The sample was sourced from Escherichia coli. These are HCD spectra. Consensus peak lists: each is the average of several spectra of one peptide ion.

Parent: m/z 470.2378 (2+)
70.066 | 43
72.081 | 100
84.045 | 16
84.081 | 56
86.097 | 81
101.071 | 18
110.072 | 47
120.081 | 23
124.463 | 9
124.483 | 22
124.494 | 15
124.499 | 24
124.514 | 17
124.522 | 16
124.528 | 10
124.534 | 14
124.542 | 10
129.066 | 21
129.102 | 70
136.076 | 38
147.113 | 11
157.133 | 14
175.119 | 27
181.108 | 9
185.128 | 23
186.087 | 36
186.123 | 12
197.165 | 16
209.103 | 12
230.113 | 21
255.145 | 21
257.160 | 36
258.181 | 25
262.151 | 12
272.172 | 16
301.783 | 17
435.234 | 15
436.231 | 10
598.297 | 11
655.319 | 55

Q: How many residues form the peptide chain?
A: Length: 9 residues.

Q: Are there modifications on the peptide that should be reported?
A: Negative.

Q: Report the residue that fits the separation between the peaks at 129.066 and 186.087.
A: The residue matching the gap of 57.021 is glycine (G), residue mass 57.021.

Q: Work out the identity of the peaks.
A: 175.119 = y1; 272.172 = y2; 435.234 = y3; 598.297 = y4; 655.319 = y5; 129.066 = b2; 186.087 = b3; 255.145 = y2-NH3; 101.071 = a2; 70.066 = immonium P; 72.081 = immonium V; 136.076 = immonium Y

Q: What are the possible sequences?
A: AGGVGYYPR
How sure: 0.99